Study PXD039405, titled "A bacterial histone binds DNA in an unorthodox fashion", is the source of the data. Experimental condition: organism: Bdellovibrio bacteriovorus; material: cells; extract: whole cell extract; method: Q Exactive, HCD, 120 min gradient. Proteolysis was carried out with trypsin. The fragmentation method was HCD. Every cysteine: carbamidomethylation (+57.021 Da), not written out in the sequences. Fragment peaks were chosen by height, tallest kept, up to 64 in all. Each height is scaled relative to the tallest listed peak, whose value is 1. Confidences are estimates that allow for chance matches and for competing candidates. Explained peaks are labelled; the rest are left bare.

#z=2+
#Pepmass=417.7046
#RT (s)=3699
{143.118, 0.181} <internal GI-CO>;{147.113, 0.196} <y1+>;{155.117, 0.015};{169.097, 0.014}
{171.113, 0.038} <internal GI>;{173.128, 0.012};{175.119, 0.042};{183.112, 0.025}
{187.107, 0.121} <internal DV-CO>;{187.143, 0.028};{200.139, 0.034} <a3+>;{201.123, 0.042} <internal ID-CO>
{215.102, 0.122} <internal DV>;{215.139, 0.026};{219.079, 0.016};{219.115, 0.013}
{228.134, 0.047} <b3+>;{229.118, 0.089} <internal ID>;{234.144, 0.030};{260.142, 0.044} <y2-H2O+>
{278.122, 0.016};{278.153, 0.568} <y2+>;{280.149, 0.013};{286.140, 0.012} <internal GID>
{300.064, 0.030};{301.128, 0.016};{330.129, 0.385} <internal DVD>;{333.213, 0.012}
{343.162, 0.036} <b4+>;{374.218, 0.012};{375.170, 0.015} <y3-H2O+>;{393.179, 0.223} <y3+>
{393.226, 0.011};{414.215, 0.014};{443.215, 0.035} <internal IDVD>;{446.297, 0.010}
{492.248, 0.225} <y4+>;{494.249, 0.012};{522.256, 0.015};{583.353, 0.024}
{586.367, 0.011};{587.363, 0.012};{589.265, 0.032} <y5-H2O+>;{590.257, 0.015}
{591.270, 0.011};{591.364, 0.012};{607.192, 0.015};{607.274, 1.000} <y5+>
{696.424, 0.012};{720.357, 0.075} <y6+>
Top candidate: GGIDVDMK
Assignment confidence: confident
Theoretical neutral mass: 833.3953 Da; Mass error: -0.8 ppm; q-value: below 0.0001; Protein match: Dihydrolipoyl dehydrogenase (B9G79_14605, A0A1Z3NB53); Protein positions: 75-82; Protein's organism: Bdellovibrio bacteriovorus; Observed mass: 833.395 Da; Order not fixed by the main ion series: none